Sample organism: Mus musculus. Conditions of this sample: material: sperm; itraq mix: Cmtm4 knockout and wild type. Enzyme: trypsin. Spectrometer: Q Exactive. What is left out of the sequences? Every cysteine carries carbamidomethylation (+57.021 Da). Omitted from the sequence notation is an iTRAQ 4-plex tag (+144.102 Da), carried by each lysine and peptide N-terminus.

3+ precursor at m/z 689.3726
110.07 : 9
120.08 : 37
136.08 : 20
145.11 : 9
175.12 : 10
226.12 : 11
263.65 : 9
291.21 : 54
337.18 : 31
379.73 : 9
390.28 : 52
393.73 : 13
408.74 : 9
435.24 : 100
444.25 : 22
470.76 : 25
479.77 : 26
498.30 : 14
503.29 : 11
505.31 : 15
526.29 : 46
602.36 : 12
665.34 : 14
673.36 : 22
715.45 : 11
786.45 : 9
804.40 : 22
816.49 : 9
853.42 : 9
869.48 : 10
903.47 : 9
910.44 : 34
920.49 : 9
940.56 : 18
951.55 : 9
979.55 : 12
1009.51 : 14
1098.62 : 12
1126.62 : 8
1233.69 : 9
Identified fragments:
110.07  imm(H)
120.08  imm(F)
145.11  tag ion
263.65  b3 2+
291.21  y1
337.18  b4 2+
390.28  y2
393.73  b5 2+
435.24  b6-H2O 2+
444.25  b6 2+
470.76  b7-H2O 2+
479.77  b7 2+
498.30  a3
505.31  y3
526.29  b3
665.34  y4
673.36  b4
786.45  b5
853.42  y6
869.48  b6-H2O
910.44  y7
1009.51  y8
Proposed peptide: MLHFLTAVVGSTCDVK (prob. 99%)
Modified residues: only the fixed ones | Chemical formula: C86[13C]6H152N22[15N]2O25S2 | Calculated monoisotopic mass: 2065.0944 Da | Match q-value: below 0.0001 | Protein match: Ataxin-2-like protein (Atxn2l, Q7TQH0) | Position in protein: 121-136 | Protein's organism: Mus musculus | Precursor neutral mass: 2065.096 Da | Order not shown by the fragments: M1-H3, S11-T12